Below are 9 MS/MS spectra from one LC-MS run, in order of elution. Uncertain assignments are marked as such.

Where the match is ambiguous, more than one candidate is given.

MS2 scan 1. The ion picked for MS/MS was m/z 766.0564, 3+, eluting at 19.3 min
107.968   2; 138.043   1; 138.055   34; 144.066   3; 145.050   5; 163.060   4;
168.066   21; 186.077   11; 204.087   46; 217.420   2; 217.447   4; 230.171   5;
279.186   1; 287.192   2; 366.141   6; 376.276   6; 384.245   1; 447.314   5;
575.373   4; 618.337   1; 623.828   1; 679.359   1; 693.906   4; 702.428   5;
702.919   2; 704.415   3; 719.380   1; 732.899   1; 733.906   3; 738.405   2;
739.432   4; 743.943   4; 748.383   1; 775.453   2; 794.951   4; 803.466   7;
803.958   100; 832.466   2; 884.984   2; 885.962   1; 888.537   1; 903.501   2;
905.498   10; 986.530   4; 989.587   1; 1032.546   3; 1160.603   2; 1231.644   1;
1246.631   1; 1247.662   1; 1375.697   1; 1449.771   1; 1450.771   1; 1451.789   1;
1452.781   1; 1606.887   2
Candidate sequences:
- [+229.1629]-N[+892.3172]ATLAEQAK[+229.1629] [strong]
Precursor mass error: +5.0 ppm
Protein: Hypoxia up-regulated protein 1 (Hyou1, Q63617)
Position in protein: 869-877
Assignments:
107.968   2 "?"; 138.043   1 "?"; 138.055   34 "HexNAc fragment oxonium"; 144.066   3 "HexNAc fragment oxonium"; 145.050   5 "?"; 163.060   4 "?";
168.066   21 "HexNAc-2H2O oxonium"; 186.077   11 "HexNAc-H2O oxonium"; 204.087   46 "HexNAc oxonium"; 217.420   2 "?"; 217.447   4 "?"; 230.171   5 "cleaved tag";
279.186   1 "?"; 287.192   2 "?"; 366.141   6 "HexHexNAc oxonium"; 376.276   6 "y1"; 384.245   1 "?"; 447.314   5 "y2";
575.373   4 "y3"; 618.337   1 "?"; 623.828   1 "?"; 679.359   1 "?"; 693.906   4 "?"; 702.428   5 "?";
702.919   2 "?"; 704.415   3 "y4"; 719.380   1 "?"; 732.899   1 "?"; 733.906   3 "?"; 738.405   2 "?";
739.432   4 "?"; 743.943   4 "?"; 748.383   1 "?"; 775.453   2 "y5"; 794.951   4 "?"; 803.466   7 "?";
803.958   100 "Y1^2"; 832.466   2 "?"; 884.984   2 "?"; 885.962   1 "?"; 888.537   1 "y6"; 903.501   2 "?";
905.498   10 "Y2^2"; 986.530   4 "Y3^2"; 989.587   1 "y7"; 1032.546   3 "?"; 1160.603   2 "?"; 1231.644   1 "?";
1246.631   1 "?"; 1247.662   1 "?"; 1375.697   1 "?"; 1449.771   1 "?"; 1450.771   1 "?"; 1451.789   1 "?";
1452.781   1 "?"; 1606.887   2 "?"

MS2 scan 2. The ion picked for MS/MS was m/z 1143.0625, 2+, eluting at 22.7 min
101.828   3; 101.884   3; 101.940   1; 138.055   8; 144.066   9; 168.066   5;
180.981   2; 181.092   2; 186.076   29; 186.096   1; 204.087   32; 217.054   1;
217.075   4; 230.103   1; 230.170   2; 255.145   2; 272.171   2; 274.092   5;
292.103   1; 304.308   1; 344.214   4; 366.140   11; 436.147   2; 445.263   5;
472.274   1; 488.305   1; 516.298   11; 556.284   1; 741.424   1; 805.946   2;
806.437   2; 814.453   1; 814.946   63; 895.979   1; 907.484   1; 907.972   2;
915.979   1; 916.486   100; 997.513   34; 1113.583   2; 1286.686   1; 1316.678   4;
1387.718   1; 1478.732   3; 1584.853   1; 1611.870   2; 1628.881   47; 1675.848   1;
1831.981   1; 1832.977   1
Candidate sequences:
- [+229.1629]-NTAPTSSPSITAPR plus O-linked sugar of composition HexNAc1Hex1NeuAc1 (+656.228 Da), site not determined [strong]
Assignments:
101.828   3 "?"; 101.884   3 "?"; 101.940   1 "?"; 138.055   8 "HexNAc fragment oxonium"; 144.066   9 "HexNAc fragment oxonium"; 168.066   5 "HexNAc-2H2O oxonium";
180.981   2 "?"; 181.092   2 "?"; 186.076   29 "HexNAc-H2O oxonium"; 186.096   1 "?"; 204.087   32 "HexNAc oxonium"; 217.054   1 "?";
217.075   4 "?"; 230.103   1 "?"; 230.170   2 "cleaved tag"; 255.145   2 "y2-NH3"; 272.171   2 "y2"; 274.092   5 "NeuAc-H2O oxonium";
292.103   1 "NeuAc oxonium"; 304.308   1 "?"; 344.214   4 "b1"; 366.140   11 "HexHexNAc oxonium"; 436.147   2 "?"; 445.263   5 "b2";
472.274   1 "?"; 488.305   1 "a3"; 516.298   11 "b3"; 556.284   1 "?"; 741.424   1 "y7"; 805.946   2 "?";
806.437   2 "?"; 814.453   1 "?"; 814.946   63 "Y0^2"; 895.979   1 "?"; 907.484   1 "?"; 907.972   2 "?";
915.979   1 "?"; 916.486   100 "Y1^2"; 997.513   34 "?"; 1113.583   2 "y11"; 1286.686   1 "b11"; 1316.678   4 "?";
1387.718   1 "?"; 1478.732   3 "?"; 1584.853   1 "?"; 1611.870   2 "?"; 1628.881   47 "Y0"; 1675.848   1 "?";
1831.981   1 "Y1"; 1832.977   1 "Y1 M+1"

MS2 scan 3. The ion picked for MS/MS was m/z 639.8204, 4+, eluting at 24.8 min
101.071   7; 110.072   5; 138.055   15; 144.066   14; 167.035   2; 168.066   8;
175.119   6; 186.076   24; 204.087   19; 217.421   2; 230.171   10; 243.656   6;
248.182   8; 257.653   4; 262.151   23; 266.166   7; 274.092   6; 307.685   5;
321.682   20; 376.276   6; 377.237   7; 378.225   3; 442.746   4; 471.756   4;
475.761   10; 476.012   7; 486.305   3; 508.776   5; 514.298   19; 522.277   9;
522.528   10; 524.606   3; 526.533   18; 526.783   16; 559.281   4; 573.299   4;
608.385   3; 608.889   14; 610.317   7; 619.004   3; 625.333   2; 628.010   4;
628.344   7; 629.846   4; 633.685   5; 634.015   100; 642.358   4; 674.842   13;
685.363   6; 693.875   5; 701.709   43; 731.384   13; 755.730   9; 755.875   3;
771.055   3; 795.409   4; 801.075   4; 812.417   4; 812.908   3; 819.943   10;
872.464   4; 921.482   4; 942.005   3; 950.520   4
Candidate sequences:
- [+229.1629]-FHQLESTLRPAESR with O-linked sugar of composition HexNAc1Hex1NeuAc1 (+656.228 Da) (unlocalised) [strong]
Assignments:
101.071   7 "imm Q"; 110.072   5 "imm H"; 138.055   15 "HexNAc fragment oxonium"; 144.066   14 "HexNAc fragment oxonium"; 167.035   2 "?"; 168.066   8 "HexNAc-2H2O oxonium";
175.119   6 "y1"; 186.076   24 "HexNAc-H2O oxonium"; 204.087   19 "HexNAc oxonium"; 217.421   2 "?"; 230.171   10 "cleaved tag"; 243.656   6 "?";
248.182   8 "?"; 257.653   4 "b2^2"; 262.151   23 "y2"; 266.166   7 "?"; 274.092   6 "NeuAc-H2O oxonium"; 307.685   5 "?";
321.682   20 "b3^2"; 376.276   6 "?"; 377.237   7 "b1"; 378.225   3 "b4^2"; 442.746   4 "b5^2"; 471.756   4 "?";
475.761   10 "Y0^4"; 476.012   7 "Y0^4 M+1"; 486.305   3 "a2"; 508.776   5 "y9^2"; 514.298   19 "b2"; 522.277   9 "?";
522.528   10 "?"; 524.606   3 "?"; 526.533   18 "Y1^4"; 526.783   16 "Y1^4 M+1"; 559.281   4 "y5"; 573.299   4 "y10^2";
608.385   3 "?"; 608.889   14 "?"; 610.317   7 "?"; 619.004   3 "?"; 625.333   2 "b3-NH3"; 628.010   4 "?";
628.344   7 "?"; 629.846   4 "y11^2"; 633.685   5 "?"; 634.015   100 "Y0^3"; 642.358   4 "b3"; 674.842   13 "?";
685.363   6 "y12-NH3^2"; 693.875   5 "y12^2"; 701.709   43 "Y1^3"; 731.384   13 "?"; 755.730   9 "?"; 755.875   3 "?";
771.055   3 "?"; 795.409   4 "?"; 801.075   4 "?"; 812.417   4 "?"; 812.908   3 "?"; 819.943   10 "b12^2";
872.464   4 "?"; 921.482   4 "?"; 942.005   3 "?"; 950.520   4 "Y0^2"

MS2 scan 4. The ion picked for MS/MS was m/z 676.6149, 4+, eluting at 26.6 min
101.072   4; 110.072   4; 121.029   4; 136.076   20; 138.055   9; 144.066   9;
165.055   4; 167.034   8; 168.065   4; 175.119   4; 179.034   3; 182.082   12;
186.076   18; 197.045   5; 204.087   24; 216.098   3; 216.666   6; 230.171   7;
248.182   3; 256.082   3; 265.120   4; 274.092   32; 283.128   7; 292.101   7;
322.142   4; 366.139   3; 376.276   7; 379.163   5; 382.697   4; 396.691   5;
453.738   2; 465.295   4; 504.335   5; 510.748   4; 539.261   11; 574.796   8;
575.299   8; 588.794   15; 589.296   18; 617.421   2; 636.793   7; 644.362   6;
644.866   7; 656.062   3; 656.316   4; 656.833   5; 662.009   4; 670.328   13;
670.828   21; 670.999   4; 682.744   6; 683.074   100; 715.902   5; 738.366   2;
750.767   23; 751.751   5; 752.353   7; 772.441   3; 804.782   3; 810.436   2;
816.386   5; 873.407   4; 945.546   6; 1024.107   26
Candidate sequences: no confident match

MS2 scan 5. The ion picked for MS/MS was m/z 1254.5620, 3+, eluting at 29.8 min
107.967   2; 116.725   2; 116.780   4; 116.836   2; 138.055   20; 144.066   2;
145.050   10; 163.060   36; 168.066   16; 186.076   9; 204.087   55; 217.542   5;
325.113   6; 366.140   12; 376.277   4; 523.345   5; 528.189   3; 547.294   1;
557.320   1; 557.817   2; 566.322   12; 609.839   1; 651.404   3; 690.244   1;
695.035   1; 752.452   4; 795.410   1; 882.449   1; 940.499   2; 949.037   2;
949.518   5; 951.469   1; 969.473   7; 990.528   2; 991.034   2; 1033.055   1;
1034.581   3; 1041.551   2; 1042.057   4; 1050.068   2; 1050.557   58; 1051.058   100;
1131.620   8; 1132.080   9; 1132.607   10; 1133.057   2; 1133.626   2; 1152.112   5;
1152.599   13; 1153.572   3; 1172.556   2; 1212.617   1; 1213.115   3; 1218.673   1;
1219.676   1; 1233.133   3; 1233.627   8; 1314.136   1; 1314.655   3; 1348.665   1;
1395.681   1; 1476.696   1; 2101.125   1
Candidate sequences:
- [+229.1629]-N[+1864.6342]FTSSPPGQTQFK[+229.1629] [strong]
Precursor mass error: +4.1 ppm
Protein: Protein O-glucosyltransferase 3 (Poglut3, Q566E5)
Position in protein: 61-73
Assignments:
107.967   2 "?"; 116.725   2 "?"; 116.780   4 "?"; 116.836   2 "?"; 138.055   20 "HexNAc fragment oxonium"; 144.066   2 "HexNAc fragment oxonium";
145.050   10 "?"; 163.060   36 "?"; 168.066   16 "HexNAc-2H2O oxonium"; 186.076   9 "HexNAc-H2O oxonium"; 204.087   55 "HexNAc oxonium"; 217.542   5 "?";
325.113   6 "?"; 366.140   12 "HexHexNAc oxonium"; 376.277   4 "y1"; 523.345   5 "y2"; 528.189   3 "Hex2HexNAc oxonium"; 547.294   1 "?";
557.320   1 "y8-H2O^2"; 557.817   2 "?"; 566.322   12 "y8^2"; 609.839   1 "y9^2"; 651.404   3 "y3"; 690.244   1 "?";
695.035   1 "?"; 752.452   4 "y4"; 795.410   1 "?"; 882.449   1 "?"; 940.499   2 "?"; 949.037   2 "?";
949.518   5 "?"; 951.469   1 "?"; 969.473   7 "?"; 990.528   2 "?"; 991.034   2 "?"; 1033.055   1 "?";
1034.581   3 "y7"; 1041.551   2 "?"; 1042.057   4 "?"; 1050.068   2 "?"; 1050.557   58 "Y1^2"; 1051.058   100 "Y1^2 M+1";
1131.620   8 "?"; 1132.080   9 "?"; 1132.607   10 "?"; 1133.057   2 "?"; 1133.626   2 "?"; 1152.112   5 "?";
1152.599   13 "?"; 1153.572   3 "?"; 1172.556   2 "?"; 1212.617   1 "?"; 1213.115   3 "?"; 1218.673   1 "y9";
1219.676   1 "y9 M+1"; 1233.133   3 "Y3^2"; 1233.627   8 "Y3^2 M+1"; 1314.136   1 "?"; 1314.655   3 "?"; 1348.665   1 "?";
1395.681   1 "?"; 1476.696   1 "?"; 2101.125   1 "?"

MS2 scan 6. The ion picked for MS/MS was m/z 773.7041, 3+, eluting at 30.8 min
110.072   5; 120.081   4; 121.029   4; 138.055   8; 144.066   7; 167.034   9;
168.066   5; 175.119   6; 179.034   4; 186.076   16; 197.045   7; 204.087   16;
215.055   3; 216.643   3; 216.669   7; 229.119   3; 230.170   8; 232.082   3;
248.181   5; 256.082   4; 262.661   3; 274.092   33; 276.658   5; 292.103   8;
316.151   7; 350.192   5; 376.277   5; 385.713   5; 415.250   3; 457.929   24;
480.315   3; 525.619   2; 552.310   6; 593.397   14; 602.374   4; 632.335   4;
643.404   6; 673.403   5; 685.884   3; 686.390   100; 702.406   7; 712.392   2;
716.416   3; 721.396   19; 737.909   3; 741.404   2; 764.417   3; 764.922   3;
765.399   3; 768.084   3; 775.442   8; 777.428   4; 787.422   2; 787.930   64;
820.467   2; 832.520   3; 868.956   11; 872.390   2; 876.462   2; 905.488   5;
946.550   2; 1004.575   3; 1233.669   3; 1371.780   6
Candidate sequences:
- [+229.1629]-GAGHFAAS[+947.3230]VGIR [strong]
Precursor mass error: +2.3 ppm
Protein: Alpha-1,6-mannosyl-glycoprotein 2-beta-N-acetylglucosaminyltransferase (Mgat2, Q09326)
Position in protein: 49-60
Assignments:
110.072   5 "imm H"; 120.081   4 "imm F"; 121.029   4 "?"; 138.055   8 "HexNAc fragment oxonium"; 144.066   7 "HexNAc fragment oxonium"; 167.034   9 "?";
168.066   5 "HexNAc-2H2O oxonium"; 175.119   6 "y1"; 179.034   4 "?"; 186.076   16 "HexNAc-H2O oxonium"; 197.045   7 "?"; 204.087   16 "HexNAc oxonium";
215.055   3 "?"; 216.643   3 "?"; 216.669   7 "?"; 229.119   3 "?"; 230.170   8 "cleaved tag"; 232.082   3 "?";
248.181   5 "?"; 256.082   4 "?"; 262.661   3 "?"; 274.092   33 "NeuAc-H2O oxonium"; 276.658   5 "b4^2"; 292.103   8 "NeuAc oxonium";
316.151   7 "?"; 350.192   5 "b5^2"; 376.277   5 "?"; 385.713   5 "b6^2"; 415.250   3 "b3"; 457.929   24 "Y0^3";
480.315   3 "?"; 525.619   2 "Y1^3"; 552.310   6 "b4"; 593.397   14 "?"; 602.374   4 "?"; 632.335   4 "?";
643.404   6 "?"; 673.403   5 "y7"; 685.884   3 "?"; 686.390   100 "Y0^2"; 702.406   7 "?"; 712.392   2 "?";
716.416   3 "?"; 721.396   19 "?"; 737.909   3 "?"; 741.404   2 "?"; 764.417   3 "?"; 764.922   3 "?";
765.399   3 "?"; 768.084   3 "?"; 775.442   8 "?"; 777.428   4 "?"; 787.422   2 "?"; 787.930   64 "Y1^2";
820.467   2 "y8"; 832.520   3 "?"; 868.956   11 "?"; 872.390   2 "?"; 876.462   2 "?"; 905.488   5 "?";
946.550   2 "?"; 1004.575   3 "?"; 1233.669   3 "?"; 1371.780   6 "Y0"

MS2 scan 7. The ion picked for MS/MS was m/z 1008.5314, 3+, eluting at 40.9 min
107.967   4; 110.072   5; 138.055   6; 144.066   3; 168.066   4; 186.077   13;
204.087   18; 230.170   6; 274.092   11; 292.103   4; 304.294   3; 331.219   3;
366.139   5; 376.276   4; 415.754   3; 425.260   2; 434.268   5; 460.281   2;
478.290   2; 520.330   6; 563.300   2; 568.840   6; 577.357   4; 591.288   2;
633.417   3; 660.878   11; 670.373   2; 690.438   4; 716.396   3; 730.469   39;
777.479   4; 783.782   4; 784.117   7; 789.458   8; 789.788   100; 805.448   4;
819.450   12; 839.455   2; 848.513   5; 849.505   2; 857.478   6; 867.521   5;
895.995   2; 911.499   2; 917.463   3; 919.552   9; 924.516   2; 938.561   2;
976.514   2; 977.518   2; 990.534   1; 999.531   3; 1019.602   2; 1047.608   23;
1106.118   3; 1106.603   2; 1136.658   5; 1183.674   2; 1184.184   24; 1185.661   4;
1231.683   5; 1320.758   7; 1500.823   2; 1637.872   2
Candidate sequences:
- [+229.1629]-TFVLSAAQPSPTAHPIGSK[+229.1629] with O-linked sugar of composition HexNAc1Hex1NeuAc1 (+656.228 Da); the site is not settled [strong]
Assignments:
107.967   4 "?"; 110.072   5 "imm H"; 138.055   6 "HexNAc fragment oxonium"; 144.066   3 "HexNAc fragment oxonium"; 168.066   4 "HexNAc-2H2O oxonium"; 186.077   13 "HexNAc-H2O oxonium";
204.087   18 "HexNAc oxonium"; 230.170   6 "cleaved tag"; 274.092   11 "NeuAc-H2O oxonium"; 292.103   4 "NeuAc oxonium"; 304.294   3 "?"; 331.219   3 "b1";
366.139   5 "HexHexNAc oxonium"; 376.276   4 "y1"; 415.754   3 "?"; 425.260   2 "y6-H2O^2"; 434.268   5 "y6^2"; 460.281   2 "b2-H2O";
478.290   2 "b2"; 520.330   6 "y3"; 563.300   2 "?"; 568.840   6 "y9^2"; 577.357   4 "b3"; 591.288   2 "PSPTAH internal";
633.417   3 "y4"; 660.878   11 "y11^2"; 670.373   2 "?"; 690.438   4 "b4"; 716.396   3 "y12-NH3^2"; 730.469   39 "y5";
777.479   4 "b5"; 783.782   4 "?"; 784.117   7 "?"; 789.458   8 "?"; 789.788   100 "Y0^3"; 805.448   4 "?";
819.450   12 "b14^2"; 839.455   2 "y15^2"; 848.513   5 "b6"; 849.505   2 "y6-H2O"; 857.478   6 "Y1^3"; 867.521   5 "y6";
895.995   2 "y16^2"; 911.499   2 "?"; 917.463   3 "?"; 919.552   9 "b7"; 924.516   2 "b16^2"; 938.561   2 "y7";
976.514   2 "?"; 977.518   2 "?"; 990.534   1 "?"; 999.531   3 "?"; 1019.602   2 "?"; 1047.608   23 "b8";
1106.118   3 "?"; 1106.603   2 "?"; 1136.658   5 "y9"; 1183.674   2 "?"; 1184.184   24 "Y0^2"; 1185.661   4 "?";
1231.683   5 "b10"; 1320.758   7 "y11"; 1500.823   2 "b13"; 1637.872   2 "b14"

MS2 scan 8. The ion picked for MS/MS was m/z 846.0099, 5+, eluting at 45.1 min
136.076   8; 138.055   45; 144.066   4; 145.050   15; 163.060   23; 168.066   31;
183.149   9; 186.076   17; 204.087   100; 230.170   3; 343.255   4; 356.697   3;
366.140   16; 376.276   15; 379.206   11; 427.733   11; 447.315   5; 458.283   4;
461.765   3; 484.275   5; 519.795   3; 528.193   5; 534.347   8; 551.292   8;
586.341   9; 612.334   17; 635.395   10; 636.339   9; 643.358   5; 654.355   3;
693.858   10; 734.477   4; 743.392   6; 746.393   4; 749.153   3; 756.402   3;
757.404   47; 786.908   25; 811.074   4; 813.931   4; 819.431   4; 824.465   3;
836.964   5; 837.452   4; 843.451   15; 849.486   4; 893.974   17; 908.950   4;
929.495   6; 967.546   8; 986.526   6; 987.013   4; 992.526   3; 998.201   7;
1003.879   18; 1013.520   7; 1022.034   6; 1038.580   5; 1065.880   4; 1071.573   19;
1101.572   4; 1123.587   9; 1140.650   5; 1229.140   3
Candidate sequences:
- [+229.1629]-DLQGNPIAN[+1216.4229]ATISVDGIDHDVTSAK[+229.1629] [strong]
Precursor mass error: +1.9 ppm
Protein: Carboxypeptidase E (Cpe, P15087)
Position in protein: 382-406
Assignments:
136.076   8 "?"; 138.055   45 "HexNAc fragment oxonium"; 144.066   4 "HexNAc fragment oxonium"; 145.050   15 "?"; 163.060   23 "?"; 168.066   31 "HexNAc-2H2O oxonium";
183.149   9 "?"; 186.076   17 "HexNAc-H2O oxonium"; 204.087   100 "HexNAc oxonium"; 230.170   3 "cleaved tag"; 343.255   4 "?"; 356.697   3 "?";
366.140   16 "HexHexNAc oxonium"; 376.276   15 "y1"; 379.206   11 "?"; 427.733   11 "?"; 447.315   5 "y2"; 458.283   4 "b2";
461.765   3 "?"; 484.275   5 "?"; 519.795   3 "?"; 528.193   5 "Hex2HexNAc oxonium"; 534.347   8 "y3"; 551.292   8 "y8^2";
586.341   9 "b3"; 612.334   17 "?"; 635.395   10 "y4"; 636.339   9 "y10^2"; 643.358   5 "b4"; 654.355   3 "?";
693.858   10 "y11^2"; 734.477   4 "?"; 743.392   6 "y12^2"; 746.393   4 "?"; 749.153   3 "?"; 756.402   3 "?";
757.404   47 "b5"; 786.908   25 "y13^2"; 811.074   4 "?"; 813.931   4 "?"; 819.431   4 "?"; 824.465   3 "?";
836.964   5 "?"; 837.452   4 "?"; 843.451   15 "y14^2"; 849.486   4 "y6"; 893.974   17 "y15^2"; 908.950   4 "?";
929.495   6 "y16^2"; 967.546   8 "b7"; 986.526   6 "?"; 987.013   4 "?"; 992.526   3 "?"; 998.201   7 "?";
1003.879   18 "Y0^3"; 1013.520   7 "y18-NH3^2"; 1022.034   6 "y18^2"; 1038.580   5 "b8"; 1065.880   4 "?"; 1071.573   19 "Y1^3";
1101.572   4 "y8"; 1123.587   9 "?"; 1140.650   5 "?"; 1229.140   3 "?"

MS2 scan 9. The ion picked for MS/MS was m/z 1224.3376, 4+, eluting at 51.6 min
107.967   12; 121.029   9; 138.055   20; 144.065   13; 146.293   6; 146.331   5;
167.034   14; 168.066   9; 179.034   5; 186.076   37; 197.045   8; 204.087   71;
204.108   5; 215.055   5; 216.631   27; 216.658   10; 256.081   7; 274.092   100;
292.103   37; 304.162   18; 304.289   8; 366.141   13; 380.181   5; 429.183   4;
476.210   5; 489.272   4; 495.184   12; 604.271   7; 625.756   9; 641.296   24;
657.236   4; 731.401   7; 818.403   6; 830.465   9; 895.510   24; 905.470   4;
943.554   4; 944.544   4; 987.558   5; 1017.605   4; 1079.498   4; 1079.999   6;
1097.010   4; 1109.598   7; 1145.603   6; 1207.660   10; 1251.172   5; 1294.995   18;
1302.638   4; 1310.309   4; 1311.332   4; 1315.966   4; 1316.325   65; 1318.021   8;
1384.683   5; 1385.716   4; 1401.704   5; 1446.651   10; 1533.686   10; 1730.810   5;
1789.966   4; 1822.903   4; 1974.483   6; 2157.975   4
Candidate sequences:
- [+229.1629]-C[+57.0215]VLEVISDSLSK[+229.1629]PSPM[+15.9949]PVSPEC[+57.0215]LETLQGDER plus O-linked sugar of composition HexNAc1Hex1NeuAc2 (+947.323 Da), site not determined [strong]
Assignments:
107.967   12 "?"; 121.029   9 "?"; 138.055   20 "HexNAc fragment oxonium"; 144.065   13 "HexNAc fragment oxonium"; 146.293   6 "?"; 146.331   5 "?";
167.034   14 "?"; 168.066   9 "HexNAc-2H2O oxonium"; 179.034   5 "?"; 186.076   37 "HexNAc-H2O oxonium"; 197.045   8 "?"; 204.087   71 "HexNAc oxonium";
204.108   5 "?"; 215.055   5 "?"; 216.631   27 "?"; 216.658   10 "?"; 256.081   7 "?"; 274.092   100 "NeuAc-H2O oxonium";
292.103   37 "NeuAc oxonium"; 304.162   18 "y2"; 304.289   8 "?"; 366.141   13 "HexHexNAc oxonium"; 380.181   5 "?"; 429.183   4 "PSPM[+15.9949] internal";
476.210   5 "y4"; 489.272   4 "b2"; 495.184   12 "?"; 604.271   7 "y5"; 625.756   9 "?"; 641.296   24 "?";
657.236   4 "HexHexNAcNeuAc oxonium"; 731.401   7 "b4"; 818.403   6 "y7"; 830.465   9 "b5"; 895.510   24 "b12^2"; 905.470   4 "?";
943.554   4 "b6"; 944.544   4 "?"; 987.558   5 "b14^2"; 1017.605   4 "?"; 1079.498   4 "y19^2"; 1079.999   6 "y19^2 M+1";
1097.010   4 "?"; 1109.598   7 "b16^2"; 1145.603   6 "b8"; 1207.660   10 "b18^2"; 1251.172   5 "b19^2"; 1294.995   18 "?";
1302.638   4 "?"; 1310.309   4 "?"; 1311.332   4 "?"; 1315.966   4 "?"; 1316.325   65 "Y0^3"; 1318.021   8 "?";
1384.683   5 "?"; 1385.716   4 "?"; 1401.704   5 "y23^2"; 1446.651   10 "y12"; 1533.686   10 "y13"; 1730.810   5 "?";
1789.966   4 "?"; 1822.903   4 "?"; 1974.483   6 "?"; 2157.975   4 "y19"

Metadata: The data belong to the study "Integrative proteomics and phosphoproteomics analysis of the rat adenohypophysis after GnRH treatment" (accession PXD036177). The material is from Rattus norvegicus. For digestion, trypsin was used. MS2 spectra: HCD, acquired on Q Exactive HF.